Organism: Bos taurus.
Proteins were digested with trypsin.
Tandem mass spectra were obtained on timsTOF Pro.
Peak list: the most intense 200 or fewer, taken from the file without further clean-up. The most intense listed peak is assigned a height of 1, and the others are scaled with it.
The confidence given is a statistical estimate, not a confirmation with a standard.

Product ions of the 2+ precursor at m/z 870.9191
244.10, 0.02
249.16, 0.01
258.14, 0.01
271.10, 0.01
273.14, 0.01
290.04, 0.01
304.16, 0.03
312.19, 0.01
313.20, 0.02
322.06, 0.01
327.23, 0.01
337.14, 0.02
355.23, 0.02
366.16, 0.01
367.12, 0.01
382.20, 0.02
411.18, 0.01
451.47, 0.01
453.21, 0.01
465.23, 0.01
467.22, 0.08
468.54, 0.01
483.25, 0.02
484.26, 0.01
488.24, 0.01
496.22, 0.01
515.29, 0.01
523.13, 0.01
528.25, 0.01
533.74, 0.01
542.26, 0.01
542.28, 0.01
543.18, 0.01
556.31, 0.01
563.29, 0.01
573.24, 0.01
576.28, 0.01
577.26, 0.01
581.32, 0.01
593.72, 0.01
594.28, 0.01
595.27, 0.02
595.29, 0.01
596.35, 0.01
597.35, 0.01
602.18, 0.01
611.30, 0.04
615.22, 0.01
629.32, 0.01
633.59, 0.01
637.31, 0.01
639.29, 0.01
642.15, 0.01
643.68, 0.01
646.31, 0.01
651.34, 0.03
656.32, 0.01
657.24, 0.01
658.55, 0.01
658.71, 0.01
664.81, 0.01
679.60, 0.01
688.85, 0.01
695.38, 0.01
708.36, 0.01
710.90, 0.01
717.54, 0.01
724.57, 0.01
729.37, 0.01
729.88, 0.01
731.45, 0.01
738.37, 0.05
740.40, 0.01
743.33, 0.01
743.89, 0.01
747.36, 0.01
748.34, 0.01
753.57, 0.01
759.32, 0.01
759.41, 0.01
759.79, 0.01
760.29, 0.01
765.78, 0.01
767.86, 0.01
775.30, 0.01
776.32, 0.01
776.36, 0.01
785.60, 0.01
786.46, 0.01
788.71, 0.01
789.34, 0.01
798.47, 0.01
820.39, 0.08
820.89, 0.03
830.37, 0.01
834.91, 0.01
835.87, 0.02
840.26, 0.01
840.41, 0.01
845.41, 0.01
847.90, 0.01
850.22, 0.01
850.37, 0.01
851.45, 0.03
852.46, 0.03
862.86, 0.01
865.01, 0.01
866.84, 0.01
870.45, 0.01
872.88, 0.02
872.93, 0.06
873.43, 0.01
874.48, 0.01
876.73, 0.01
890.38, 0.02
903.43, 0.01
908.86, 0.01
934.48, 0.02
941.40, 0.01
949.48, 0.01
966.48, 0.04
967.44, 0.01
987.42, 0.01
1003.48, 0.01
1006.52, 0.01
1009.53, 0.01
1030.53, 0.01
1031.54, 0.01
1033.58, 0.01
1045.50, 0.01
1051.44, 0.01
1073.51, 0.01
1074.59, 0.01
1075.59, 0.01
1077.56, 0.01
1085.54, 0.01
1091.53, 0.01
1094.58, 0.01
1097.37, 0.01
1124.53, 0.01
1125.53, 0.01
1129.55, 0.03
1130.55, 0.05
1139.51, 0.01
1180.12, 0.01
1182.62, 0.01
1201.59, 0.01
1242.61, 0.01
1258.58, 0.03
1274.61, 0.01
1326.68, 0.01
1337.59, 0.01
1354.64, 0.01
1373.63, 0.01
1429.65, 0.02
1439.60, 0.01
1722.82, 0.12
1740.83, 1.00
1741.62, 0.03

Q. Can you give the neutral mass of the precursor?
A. The calculation (m/z − 1.00728) × 2 returns 1739.824 Da.

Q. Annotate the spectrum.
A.
| m/z | ion |
|---|---|
| 304.16 | y(2) |
| 467.22 | y(3) |
| 651.34 | y(5) |
| 738.37 | y(6) |
| 851.45 | y(7) |
| 966.48 | y(8) |
| 1129.55 | y(9) |
| 1258.58 | y(10) |
| 1429.65 | y(12) |
| 820.39 | y(14)^2+ |
| 312.19 | b(3) |
| 483.25 | b(5) |
| 890.38 | b(8) |
| 1003.48 | b(9) |
| 1274.61 | b(12) |
| 465.23 | b(5)-H2O |
| 594.28 | b(6)-H2O |
| 595.27 | b(6)-NH3 |
| 1740.83 | precursor |
| 382.20 | internal PLGN |
| 484.26 | b(5) M+1 |
| 820.89 | y(14)^2+ M+1 |
| 852.46 | y(7) M+1 |

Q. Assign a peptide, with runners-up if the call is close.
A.
1. TPLGNEYDLSALYER - 99%